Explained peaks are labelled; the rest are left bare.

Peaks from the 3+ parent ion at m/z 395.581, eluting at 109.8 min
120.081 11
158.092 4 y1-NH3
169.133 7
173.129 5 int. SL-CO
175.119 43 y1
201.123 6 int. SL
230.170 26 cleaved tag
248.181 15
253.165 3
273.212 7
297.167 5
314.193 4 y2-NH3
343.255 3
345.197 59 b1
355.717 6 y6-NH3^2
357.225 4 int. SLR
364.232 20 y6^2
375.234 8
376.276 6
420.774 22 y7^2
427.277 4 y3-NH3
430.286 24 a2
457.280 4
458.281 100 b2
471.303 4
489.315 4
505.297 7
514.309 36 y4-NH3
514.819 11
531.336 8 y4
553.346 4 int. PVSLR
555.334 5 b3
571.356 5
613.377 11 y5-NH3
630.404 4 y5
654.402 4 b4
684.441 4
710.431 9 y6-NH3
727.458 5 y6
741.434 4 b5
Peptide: [+229.1629]-DLPVSLRR
Confidence: very high
Lower-ranked matches: nothing close
Mods: a TMT 6/10/11-plex tag on the N-terminus; Molecular formula: C49[13C]4H94N15[15N]O14; Matched intensity: 80%; Backbone bonds with an ion: 6 of 7; From protein: Angiotensin-converting enzyme (ACE, P12821); Precursor neutral mass: 1183.721 Da; Stretches of unproven order: L6-R7

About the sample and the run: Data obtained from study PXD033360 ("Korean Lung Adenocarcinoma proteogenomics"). Biological source: Homo sapiens. Sample details: material: lung tissue; clinical group: never-smoker lung adenocarcinoma without EGFR or ALK alteration; extract: tryptic peptides, high-pH reversed-phase fraction, global proteome; fraction: 1. The enzyme used for digestion was trypsin. Acquired on Q Exactive with HCD.